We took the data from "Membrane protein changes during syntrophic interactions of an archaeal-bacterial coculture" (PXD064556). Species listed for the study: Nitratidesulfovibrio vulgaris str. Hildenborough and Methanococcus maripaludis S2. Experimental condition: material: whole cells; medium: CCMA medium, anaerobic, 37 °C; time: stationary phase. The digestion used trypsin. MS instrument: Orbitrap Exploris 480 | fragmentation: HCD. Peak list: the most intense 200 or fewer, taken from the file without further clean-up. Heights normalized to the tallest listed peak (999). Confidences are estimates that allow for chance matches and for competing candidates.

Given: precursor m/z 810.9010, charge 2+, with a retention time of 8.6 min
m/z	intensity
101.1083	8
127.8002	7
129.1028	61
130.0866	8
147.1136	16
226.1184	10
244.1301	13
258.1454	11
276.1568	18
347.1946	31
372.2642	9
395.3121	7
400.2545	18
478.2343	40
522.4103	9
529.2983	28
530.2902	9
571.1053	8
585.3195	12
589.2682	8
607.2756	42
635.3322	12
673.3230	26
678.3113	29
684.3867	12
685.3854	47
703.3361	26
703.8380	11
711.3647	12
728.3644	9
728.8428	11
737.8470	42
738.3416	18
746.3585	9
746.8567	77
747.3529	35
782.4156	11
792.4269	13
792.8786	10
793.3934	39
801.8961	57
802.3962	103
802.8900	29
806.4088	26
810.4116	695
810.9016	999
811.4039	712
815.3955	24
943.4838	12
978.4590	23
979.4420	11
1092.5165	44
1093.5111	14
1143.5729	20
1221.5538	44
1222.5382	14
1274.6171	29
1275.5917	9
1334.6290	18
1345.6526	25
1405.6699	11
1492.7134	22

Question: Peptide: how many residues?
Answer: Number of residues: 15.

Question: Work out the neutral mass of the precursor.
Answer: A neutral mass of 1619.787 Da follows from (m/z − 1.00728) × 2.

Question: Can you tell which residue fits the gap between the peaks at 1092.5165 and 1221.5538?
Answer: Measured gap 129.0373 versus residue mass 129.0426: a match to glutamate (E).

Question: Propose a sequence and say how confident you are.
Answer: KSALENGDKAEMAEK
Est. probability: 99%

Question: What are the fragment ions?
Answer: 147.11: y1 +K | 276.16: y2 +E | 347.19: y3 +A | 478.23: y4 +M | 607.28: y5 +E | 678.31: y6 +A | 806.41: y7 +K | 978.46: y9 +GD | 1092.52: y10 +N | 1221.55: y11 +E | 1334.63: y12 +L | 1405.67: y13 +A | 703.34: y13++ | 1492.71: y14 +S | 746.86: y14++ | 400.25: b4 | 529.30: b5 +E | 815.40: b8 +NGD | 943.48: b9 +K | 1143.57: b11 +AE | 1274.62: b12 +M | 1345.65: b13 +A | 673.32: b13++ | 737.85: b14++ +E | 129.10: y1-H2O | 130.09: y1-NH3 | 258.15: y2-H2O | 589.27: y5-H2O | 728.84: b14-H2O++ | 101.11: a1 | 372.26: a4 | 801.90: parent-H2O++ | 802.40: parent-NH3++ | 810.90: parent++ | 244.13: internal DK | 703.84: y13++ iso1 | 747.35: y14++ iso1 | 811.40: parent++ iso1 | 1093.51: y10 iso1